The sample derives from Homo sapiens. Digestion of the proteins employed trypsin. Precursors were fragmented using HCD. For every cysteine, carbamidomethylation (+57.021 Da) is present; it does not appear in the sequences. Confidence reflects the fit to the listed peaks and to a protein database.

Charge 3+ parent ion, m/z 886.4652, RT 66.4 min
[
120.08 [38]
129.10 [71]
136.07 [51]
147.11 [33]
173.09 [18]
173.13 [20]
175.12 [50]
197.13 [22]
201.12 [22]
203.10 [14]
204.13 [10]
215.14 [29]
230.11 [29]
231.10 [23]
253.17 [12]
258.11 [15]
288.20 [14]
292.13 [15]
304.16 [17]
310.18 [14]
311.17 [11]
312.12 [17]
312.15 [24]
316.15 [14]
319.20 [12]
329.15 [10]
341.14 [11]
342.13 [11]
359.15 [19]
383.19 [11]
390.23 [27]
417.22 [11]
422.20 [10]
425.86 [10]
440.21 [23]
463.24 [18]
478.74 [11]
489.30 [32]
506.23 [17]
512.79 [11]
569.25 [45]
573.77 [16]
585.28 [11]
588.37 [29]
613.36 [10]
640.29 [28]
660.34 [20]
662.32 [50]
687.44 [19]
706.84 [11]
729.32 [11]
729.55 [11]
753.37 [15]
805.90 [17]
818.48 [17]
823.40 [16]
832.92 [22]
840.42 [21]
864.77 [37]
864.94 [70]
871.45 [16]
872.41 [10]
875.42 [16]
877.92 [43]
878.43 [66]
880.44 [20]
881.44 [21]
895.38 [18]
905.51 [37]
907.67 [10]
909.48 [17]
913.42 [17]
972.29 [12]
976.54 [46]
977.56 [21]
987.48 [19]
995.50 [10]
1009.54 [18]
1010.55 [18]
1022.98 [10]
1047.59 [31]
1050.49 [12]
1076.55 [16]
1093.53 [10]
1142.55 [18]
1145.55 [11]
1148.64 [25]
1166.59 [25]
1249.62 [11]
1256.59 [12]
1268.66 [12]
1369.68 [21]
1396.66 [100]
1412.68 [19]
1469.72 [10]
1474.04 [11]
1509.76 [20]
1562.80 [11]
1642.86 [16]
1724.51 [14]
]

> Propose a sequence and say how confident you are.
[-17.0265]-QVTQEAIRQETEITAASMVVVATAK [0.99]

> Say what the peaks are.
147.11 -> y1, 319.20 -> y3, 390.23 -> y4, 489.30 -> y5, 588.37 -> y6, 687.44 -> y7, 818.48 -> y8, 905.51 -> y9, 976.54 -> y10, 1047.59 -> y11, 1148.64 -> y12, 1009.54 -> y19++, 312.15 -> b3, 440.21 -> b4, 569.25 -> b5, 640.29 -> b6, 753.37 -> b7, 909.48 -> b8, 1166.59 -> b10, 1396.66 -> b12, 1509.76 -> b13, 805.90 -> b14++, 129.10 -> y1-H2O, 201.12 -> y2-NH3, 422.20 -> b4-H2O, 1249.62 -> b11-H2O, 832.92 -> b15-NH3++, 230.11 -> int AAS, 329.15 -> int QEA, 341.14 -> int TQE-H2O, 359.15 -> int TQE, 417.22 -> int SMVV

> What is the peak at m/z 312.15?
The ion b3 accounts for m/z 312.15: the first 3 residues (QVT), charge 1+.

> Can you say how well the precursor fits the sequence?
The expected m/z is 886.4653, making the error -0.2 ppm.